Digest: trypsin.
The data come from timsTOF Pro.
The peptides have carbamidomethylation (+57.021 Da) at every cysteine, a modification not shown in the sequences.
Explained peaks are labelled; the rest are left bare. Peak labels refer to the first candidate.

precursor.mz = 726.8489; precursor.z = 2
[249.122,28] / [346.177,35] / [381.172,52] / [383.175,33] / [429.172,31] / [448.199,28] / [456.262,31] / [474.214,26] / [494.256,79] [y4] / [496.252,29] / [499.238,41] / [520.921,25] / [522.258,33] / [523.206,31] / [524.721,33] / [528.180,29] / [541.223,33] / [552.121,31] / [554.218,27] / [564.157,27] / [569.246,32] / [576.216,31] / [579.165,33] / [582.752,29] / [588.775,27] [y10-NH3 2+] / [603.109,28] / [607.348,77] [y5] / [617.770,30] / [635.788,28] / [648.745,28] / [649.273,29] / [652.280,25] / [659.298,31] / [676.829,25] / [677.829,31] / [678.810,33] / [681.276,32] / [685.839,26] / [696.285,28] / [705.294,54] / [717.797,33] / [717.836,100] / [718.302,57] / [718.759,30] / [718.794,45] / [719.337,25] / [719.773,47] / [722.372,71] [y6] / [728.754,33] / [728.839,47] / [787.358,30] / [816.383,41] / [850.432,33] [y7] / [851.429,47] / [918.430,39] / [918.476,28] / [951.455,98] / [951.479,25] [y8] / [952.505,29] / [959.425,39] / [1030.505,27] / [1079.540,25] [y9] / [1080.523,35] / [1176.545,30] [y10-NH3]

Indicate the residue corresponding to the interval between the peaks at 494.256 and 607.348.
Peak-to-peak difference 113.092; matches leucine or isoleucine (L/I), residue mass 113.084.

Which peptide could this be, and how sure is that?
TSANQTQDIIM[+15.9949]SK (99%)

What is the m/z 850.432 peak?
That peak, m/z 850.432, is y7: the last 7 residues (QDIIMSK), charge 1+.

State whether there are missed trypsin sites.
Zero.

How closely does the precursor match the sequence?
Since the calculated m/z is 726.8536, the error works out to -6.4 ppm.

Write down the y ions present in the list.
y4, y5, y6, y7, y8 and y9.